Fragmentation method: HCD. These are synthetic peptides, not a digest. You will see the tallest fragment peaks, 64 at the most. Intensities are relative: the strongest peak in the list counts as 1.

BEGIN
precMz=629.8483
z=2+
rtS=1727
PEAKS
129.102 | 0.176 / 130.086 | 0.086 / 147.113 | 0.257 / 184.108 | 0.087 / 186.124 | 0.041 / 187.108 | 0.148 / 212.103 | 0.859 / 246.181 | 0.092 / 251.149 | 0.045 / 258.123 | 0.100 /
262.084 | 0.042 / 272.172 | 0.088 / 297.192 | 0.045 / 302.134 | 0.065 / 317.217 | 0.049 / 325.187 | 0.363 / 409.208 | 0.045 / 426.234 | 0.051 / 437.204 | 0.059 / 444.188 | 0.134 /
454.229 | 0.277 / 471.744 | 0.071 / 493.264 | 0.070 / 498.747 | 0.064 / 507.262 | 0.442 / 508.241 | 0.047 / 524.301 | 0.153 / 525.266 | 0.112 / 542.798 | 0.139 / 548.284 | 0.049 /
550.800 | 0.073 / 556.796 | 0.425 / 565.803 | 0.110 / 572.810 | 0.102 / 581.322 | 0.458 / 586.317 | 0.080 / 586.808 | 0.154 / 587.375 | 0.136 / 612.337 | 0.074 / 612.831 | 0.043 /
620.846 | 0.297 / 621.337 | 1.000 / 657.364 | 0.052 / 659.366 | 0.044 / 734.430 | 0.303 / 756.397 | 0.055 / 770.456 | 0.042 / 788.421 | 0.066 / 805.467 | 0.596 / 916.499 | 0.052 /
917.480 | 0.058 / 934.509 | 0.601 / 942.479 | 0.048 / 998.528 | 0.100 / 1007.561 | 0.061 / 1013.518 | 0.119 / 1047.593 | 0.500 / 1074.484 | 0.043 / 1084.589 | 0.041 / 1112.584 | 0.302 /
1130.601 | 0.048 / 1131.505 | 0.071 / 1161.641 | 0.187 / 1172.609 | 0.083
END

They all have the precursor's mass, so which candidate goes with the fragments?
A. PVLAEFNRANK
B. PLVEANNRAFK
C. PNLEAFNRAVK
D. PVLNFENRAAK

PNLEAFNRAVK, candidate C.

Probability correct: 99%
Marked peaks: y1 +K (147.113); y2 +V (246.181); y3 +A (317.217); y6 +FNR (734.430); y7 +A (805.467); y8 +E (934.509); y9 +L (1047.593); y9++ (524.301); y10 +N (1161.641); y10++ (581.322); b2 +PN (212.103); b3 +L (325.187); b4 +E (454.229); b5 +A (525.266); b8 +FNR (942.479); b8++ (471.744); b9 +A (1013.518); b9++ (507.262); b10 +V (1112.584); b10++ (556.796); y1-H2O (129.102); y1-NH3 (130.086); y8-H2O (916.499); y8-NH3 (917.480); y10-NH3++ (572.810); b4-NH3 (437.204); b5-NH3 (508.241); b9-NH3++ (498.747); b10-NH3++ (548.284); a2 (184.108); a3 (297.192); a4 (426.234); a10 (1084.589); prec-H2O++ (620.846); prec-NH3++ (621.337)